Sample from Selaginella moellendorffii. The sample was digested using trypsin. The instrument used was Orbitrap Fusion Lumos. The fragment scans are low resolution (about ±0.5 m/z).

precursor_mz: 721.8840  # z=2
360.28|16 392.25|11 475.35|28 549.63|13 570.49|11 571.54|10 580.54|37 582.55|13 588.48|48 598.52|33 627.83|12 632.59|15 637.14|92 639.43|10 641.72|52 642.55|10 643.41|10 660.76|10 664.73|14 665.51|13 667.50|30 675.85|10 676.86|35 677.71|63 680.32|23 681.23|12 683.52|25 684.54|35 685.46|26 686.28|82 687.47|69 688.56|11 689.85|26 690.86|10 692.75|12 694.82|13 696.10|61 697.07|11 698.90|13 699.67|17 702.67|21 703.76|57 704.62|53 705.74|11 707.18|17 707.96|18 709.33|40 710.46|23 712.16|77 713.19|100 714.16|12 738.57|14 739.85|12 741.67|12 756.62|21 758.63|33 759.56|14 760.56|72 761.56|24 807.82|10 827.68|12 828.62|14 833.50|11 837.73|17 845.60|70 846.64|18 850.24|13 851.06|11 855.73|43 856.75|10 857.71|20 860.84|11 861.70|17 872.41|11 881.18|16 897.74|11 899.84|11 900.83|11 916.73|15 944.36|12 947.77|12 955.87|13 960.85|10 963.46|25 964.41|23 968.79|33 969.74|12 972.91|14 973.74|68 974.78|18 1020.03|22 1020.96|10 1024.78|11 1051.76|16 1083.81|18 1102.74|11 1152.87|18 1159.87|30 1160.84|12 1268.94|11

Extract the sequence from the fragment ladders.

Precursor m/z 721.8840, charge 2+, neutral mass 1441.753 Da.

Take water plus a proton (19.018) as the start and read the y series from the C-terminus:
y(n) 360.28: +341.26 = residues left unassigned
y(n) 475.35: +115.07 = D
y(n) 588.48: +113.13 = L/I
y(n) 758.63: +170.15 = a gap that could be A + V, or G + L/I
y(n) 845.60: +86.97 = S
y(n) 916.73: +71.13 = A
y(n) 973.74: +57.01 = G
y(n) 1102.74: +129.00 = E
y(n) 1159.87: +57.13 = G
MH+ exceeds the last y ion by 282.89, corresponding to a gap that could be P + W

Reading from the N-terminal end, the b series starts at a proton (1.007):
b(n) 598.52: +597.51 = residues left unassigned
b(n) 756.62: +158.10 = a gap that could be A + S, or G + T
b(n) 855.73: +99.11 = V
b(n) 968.79: +113.06 = L/I
b(n) 1083.81: +115.02 = D
b(n) 1268.94: +185.13 = a gap that could be A + N, or G + K/Q
Delta mass, final b ion to full peptide (MH+ minus water): 155.81 = R

Between the cleavages of b 756.62 and y 758.63, by the precursor mass: 71.48 = A

What the steps support is [282.89]GEGASAVLD[185.13]R; they leave the rest open. L is written for L/I.

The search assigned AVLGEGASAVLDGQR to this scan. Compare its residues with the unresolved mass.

282.89 Da is AVL, whose residues add up to 283.190.
185.13 Da is GQ, whose residues add up to 185.080.
The whole peptide comes to 1441.753 Da, against 1441.753 measured.

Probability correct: 0.99
Peak labels: 360.28 -> y3 | 475.35 -> y4 | 588.48 -> y5 | 758.63 -> y7 | 845.60 -> y8 | 916.73 -> y9 | 973.74 -> y10 | 1102.74 -> y11 | 1159.87 -> y12 | 637.14 -> y13++ | 598.52 -> b7 | 756.62 -> b9 | 855.73 -> b10 | 968.79 -> b11 | 1083.81 -> b12 | 1268.94 -> b14 | 667.50 -> b8-H2O | 738.57 -> b9-H2O | 837.73 -> b10-H2O | 570.49 -> y5-H2O or a7 | 580.54 -> y12++ or b7-H2O | 713.19 -> precursor-H2O++ | 759.56 -> y7 iso1 | 846.64 -> y8 iso1 | 856.75 -> b10 iso1 | 969.74 -> b11 iso1 | 974.78 -> y10 iso1 | 1160.84 -> y12 iso1